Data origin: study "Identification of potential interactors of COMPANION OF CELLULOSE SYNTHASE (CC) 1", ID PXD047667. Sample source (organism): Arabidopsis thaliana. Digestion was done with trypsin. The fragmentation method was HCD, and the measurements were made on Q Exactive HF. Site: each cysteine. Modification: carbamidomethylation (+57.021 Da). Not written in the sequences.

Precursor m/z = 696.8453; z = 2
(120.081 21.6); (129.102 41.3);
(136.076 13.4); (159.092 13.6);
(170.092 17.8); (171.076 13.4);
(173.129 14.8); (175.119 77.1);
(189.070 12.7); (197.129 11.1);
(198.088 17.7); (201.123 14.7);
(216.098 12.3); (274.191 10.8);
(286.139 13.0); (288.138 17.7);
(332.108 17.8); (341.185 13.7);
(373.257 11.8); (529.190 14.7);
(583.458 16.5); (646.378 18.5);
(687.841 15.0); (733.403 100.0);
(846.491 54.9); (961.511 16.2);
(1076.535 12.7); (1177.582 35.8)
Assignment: QSTDDISCIVVR (high)
Elemental formula: C56H97N17O22S; Theoretical neutral mass: 1391.6715 Da; Precursor error: +3.3 ppm; Backbone bonds with an ion: 9 of 11; Protein: protein-serine/threonine phosphatase (At2g20630, A0A178VQ14); Location: 266-277
What each peak is: IS-CO internal (173.13) | y1 (175.12) | b2-H2O (198.09) | IS internal (201.12) | b2 (216.10) | y2 (274.19) | TDD internal (332.11) | y3 (373.26) | b5-H2O (529.19) | y5 (646.38) | parent-H2O^2+ (687.84) | y6 (733.40) | y7 (846.49) | y8 (961.51) | y9 (1076.54) | y10 (1177.58)